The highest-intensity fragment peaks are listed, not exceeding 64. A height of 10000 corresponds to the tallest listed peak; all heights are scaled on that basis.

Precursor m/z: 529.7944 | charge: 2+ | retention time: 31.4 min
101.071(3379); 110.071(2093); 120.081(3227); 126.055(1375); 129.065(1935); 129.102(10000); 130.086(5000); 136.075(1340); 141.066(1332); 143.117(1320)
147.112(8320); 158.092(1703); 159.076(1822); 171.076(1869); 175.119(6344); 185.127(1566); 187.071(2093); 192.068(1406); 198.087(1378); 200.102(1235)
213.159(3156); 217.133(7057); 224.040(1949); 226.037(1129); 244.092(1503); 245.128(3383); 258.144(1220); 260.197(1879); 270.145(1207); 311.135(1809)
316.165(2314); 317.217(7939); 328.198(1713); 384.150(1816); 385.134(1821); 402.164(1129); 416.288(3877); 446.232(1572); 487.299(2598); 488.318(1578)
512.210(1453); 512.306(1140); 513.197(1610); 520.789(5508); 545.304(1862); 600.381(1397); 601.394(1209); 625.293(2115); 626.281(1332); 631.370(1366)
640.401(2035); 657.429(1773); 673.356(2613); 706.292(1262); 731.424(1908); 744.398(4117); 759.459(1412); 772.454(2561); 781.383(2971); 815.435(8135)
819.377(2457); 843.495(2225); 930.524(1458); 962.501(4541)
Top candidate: QSADQLVGLK
Posterior probability: 99%
Chemical formula: C45H79N13O16 | Theoretical neutral mass: 1057.5768 Da | Precursor mass error: -2.4 ppm | Share of listed intensity explained: 43% | Bonds covered: 8 of 9 | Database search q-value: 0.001 | Stretches of unproven order: Q5-L6
Peak annotations: 101.071 (a1) | 129.102 (y1-H2O) | 130.086 (y1-NH3) | 147.112 (y1) | 198.087 (b2-H2O) | 260.197 (y2) | 317.217 (y3) | 384.150 (b4-H2O) | 385.134 (b4-NH3) | 402.164 (b4) | 416.288 (y4) | 512.210 (b5-H2O) | 513.197 (b5-NH3) | 520.789 (precursor-H2O^2) | 625.293 (b6-H2O) | 626.281 (b6-NH3) | 640.401 (y6-NH3) | 657.429 (y6) | 772.454 (y7) | 781.383 (b8-H2O) | 843.495 (y8) | 930.524 (y9)

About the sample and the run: The peptides result from digestion with trypsin. The spectra were recorded on Q Exactive HF.